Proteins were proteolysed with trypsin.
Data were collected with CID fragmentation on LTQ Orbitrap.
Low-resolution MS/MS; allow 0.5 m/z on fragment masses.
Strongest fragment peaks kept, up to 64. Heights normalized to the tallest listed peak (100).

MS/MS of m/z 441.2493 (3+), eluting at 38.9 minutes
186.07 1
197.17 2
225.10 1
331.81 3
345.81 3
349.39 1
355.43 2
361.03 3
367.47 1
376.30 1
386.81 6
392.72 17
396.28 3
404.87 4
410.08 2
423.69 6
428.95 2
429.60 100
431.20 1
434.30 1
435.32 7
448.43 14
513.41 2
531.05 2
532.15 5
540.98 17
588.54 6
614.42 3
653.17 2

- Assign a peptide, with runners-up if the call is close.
  QIGQSGHTIRPK
Estimated probability: 0.99
Other contenders: nothing close

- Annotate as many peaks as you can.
  614.42  y5
404.87  y7²⁺
448.43  y8²⁺
540.98  y10²⁺
361.03  y10³⁺
345.81  b7-H2O²⁺
392.72  b11³⁺ or y11-H2O³⁺
435.32  precursor-H2O³⁺

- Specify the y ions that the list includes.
  y5, y7, y8 and y10.

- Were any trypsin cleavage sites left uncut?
  Zero missed sites.

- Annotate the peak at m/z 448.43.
  mz=448.43; ion=y8²⁺; description=the last 8 residues (SGHTIRPK), charge 2+